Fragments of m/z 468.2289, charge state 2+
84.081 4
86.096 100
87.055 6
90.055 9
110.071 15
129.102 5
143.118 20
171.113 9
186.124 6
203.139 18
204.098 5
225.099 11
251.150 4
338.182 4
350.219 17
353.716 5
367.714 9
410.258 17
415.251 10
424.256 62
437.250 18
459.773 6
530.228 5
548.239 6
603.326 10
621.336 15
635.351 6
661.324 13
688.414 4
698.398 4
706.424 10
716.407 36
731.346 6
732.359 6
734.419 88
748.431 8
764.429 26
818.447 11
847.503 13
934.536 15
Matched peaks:
- y1+, 90.055
- y2+, 204.098
- b5+, 548.239
- b6+, 661.324
- b7+, 732.359
- b5-H2O+, 530.228
- imm(L/I), 86.096
- imm(N), 87.055
Matches:
1. AM[Oxidation]DTILANA (confident, 98%)
Modified residues: oxidation on M2
Formula: C38H66N10O15S
Mass error: +0.3 ppm
Measured neutral mass: 934.443 Da
Residues the ladder does not order: A1-I5
Probably mixed in: VLHSPSLLA, charge 2, m/z 468.78; its peaks: y2+ 203.139, b3+ 350.219, b4+ 437.250, b6+ 621.336, b7+ 734.419, b8+ 847.503

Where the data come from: Material from Homo sapiens was analysed. Experimental condition: run type: fraction series; strain: SK-N-MC expressing HLA-A*02:01; material: cells; health: Ewing sarcoma; treatment: untreated; extract: HLA class I peptides (bb7.2 immunoprecipitation); fraction: 10. No protease was used to prepare these peptides. Spectra from Orbitrap Fusion.